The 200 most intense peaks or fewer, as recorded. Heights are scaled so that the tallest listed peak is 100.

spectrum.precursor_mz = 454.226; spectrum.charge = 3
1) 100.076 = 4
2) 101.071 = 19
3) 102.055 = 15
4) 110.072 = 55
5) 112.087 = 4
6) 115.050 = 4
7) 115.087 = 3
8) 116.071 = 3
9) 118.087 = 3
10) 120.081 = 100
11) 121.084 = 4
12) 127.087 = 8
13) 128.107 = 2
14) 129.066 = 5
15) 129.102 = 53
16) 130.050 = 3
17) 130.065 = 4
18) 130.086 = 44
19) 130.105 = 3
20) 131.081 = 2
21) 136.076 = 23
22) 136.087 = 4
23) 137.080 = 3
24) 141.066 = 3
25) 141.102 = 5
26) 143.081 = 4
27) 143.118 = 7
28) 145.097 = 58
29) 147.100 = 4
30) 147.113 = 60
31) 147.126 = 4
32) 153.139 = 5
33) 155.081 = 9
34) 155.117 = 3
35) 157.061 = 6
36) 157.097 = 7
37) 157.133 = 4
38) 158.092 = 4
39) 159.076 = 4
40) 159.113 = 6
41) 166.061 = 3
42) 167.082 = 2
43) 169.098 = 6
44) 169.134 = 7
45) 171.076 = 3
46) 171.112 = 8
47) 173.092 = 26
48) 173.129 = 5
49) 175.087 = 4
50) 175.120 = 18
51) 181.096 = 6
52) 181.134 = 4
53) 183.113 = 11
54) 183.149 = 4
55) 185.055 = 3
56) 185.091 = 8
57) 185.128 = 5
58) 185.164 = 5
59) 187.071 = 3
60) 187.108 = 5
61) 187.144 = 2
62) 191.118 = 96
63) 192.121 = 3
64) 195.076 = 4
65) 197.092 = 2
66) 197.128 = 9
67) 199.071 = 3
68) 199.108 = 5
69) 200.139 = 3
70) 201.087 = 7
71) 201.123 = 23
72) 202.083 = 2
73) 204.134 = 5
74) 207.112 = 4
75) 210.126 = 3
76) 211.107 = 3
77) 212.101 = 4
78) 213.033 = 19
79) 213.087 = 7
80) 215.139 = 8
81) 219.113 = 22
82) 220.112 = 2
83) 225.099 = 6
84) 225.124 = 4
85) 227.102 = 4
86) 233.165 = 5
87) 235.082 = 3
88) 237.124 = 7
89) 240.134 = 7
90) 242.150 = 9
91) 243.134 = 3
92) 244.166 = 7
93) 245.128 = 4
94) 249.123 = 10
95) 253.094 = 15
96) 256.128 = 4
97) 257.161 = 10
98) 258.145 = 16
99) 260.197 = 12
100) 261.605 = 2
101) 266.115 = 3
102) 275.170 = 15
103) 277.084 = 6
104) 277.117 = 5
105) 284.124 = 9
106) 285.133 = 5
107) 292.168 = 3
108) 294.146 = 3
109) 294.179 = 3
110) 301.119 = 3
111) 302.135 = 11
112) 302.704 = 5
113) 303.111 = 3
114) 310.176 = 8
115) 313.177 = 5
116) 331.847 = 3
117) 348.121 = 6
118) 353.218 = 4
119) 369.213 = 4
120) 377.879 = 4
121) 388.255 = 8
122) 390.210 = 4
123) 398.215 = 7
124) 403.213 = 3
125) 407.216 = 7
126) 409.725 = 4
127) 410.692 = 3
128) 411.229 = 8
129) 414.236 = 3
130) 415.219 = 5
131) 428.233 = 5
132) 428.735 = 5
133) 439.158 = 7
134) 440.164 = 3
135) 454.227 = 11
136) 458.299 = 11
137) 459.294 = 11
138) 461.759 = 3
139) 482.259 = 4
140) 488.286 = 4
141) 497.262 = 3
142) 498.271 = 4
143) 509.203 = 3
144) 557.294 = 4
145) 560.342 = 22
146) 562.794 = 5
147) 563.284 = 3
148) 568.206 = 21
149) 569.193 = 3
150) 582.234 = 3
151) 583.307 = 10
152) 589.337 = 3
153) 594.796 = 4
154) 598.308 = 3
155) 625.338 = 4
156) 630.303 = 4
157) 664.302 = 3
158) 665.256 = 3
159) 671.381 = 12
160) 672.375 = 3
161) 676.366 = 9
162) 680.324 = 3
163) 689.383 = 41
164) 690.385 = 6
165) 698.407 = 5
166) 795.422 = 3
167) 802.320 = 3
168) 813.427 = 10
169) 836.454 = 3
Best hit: TAEM(ox)VHSMPTIK
Conf.: very high
Alternative assignments: none in contention
Formula: C57H97N15O19S2 | Intensity explained: 29% | Cleavages seen: 9 of 11 | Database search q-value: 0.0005 | Neutral mass: 1359.656 Da | Stretches of unproven order: M4-V5, P9-T10
Marked peaks: [(147.113, "y1"), (260.197, "y2"), (458.299, "y4"), (589.337, "y5"), (676.366, "y6"), (813.427, "y7"), (407.216, "y7 2+"), (594.796, "y10 2+"), (630.303, "y11 2+"), (173.092, "b2"), (302.135, "b3"), (129.102, "y1-H2O"), (130.086, "y1-NH3"), (795.422, "y7-H2O"), (398.215, "y7-H2O 2+"), (562.794, "y10-CH4SO 2+"), (598.308, "y11-CH4SO 2+"), (155.081, "b2-H2O"), (284.124, "b3-H2O"), (145.097, "a2"), (454.227, "precursor 3+"), (348.121, "internal AEM(ox)"), (102.055, "E immonium"), (110.072, "H immonium")]

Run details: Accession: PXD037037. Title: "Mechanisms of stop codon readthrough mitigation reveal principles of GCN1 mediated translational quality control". The study's record names Caenorhabditis elegans and Homo sapiens. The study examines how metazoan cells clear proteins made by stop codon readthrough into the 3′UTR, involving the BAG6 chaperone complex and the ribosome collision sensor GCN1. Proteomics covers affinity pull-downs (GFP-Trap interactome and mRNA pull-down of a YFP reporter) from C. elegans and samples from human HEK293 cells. Proteins were digested with trypsin. The mass spectrometer used was Q Exactive HF, with HCD as the fragmentation method.